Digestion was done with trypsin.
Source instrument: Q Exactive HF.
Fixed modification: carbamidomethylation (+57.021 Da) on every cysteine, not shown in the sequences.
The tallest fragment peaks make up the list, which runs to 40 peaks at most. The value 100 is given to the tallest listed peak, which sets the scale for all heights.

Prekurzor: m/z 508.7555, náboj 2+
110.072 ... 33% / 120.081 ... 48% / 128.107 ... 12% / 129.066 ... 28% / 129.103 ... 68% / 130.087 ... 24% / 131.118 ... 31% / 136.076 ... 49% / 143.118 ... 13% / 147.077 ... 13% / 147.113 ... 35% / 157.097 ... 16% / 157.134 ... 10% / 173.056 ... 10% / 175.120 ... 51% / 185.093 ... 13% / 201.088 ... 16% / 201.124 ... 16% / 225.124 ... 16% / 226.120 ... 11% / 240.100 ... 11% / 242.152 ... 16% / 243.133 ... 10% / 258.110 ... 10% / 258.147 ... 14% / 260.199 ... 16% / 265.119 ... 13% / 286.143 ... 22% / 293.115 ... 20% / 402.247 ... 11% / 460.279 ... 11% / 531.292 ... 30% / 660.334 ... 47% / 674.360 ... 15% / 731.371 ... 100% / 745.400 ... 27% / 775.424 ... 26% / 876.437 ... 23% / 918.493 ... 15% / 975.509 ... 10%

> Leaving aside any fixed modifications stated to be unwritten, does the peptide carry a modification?
No reportable modification.

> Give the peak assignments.
y1+ +R 175.120
y3+ +VQ 402.247
y4+ +E 531.292
y5+ +E 660.334
y6+ +A 731.371
b2+ +DG 173.056
b3+ +L 286.143
a3+ 258.147
int. GLA 242.152

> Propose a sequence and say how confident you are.
DGLAEEVQR - 0.99

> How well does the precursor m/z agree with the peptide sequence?
Referenced to the computed m/z of 508.7540, the error is +3.0 ppm.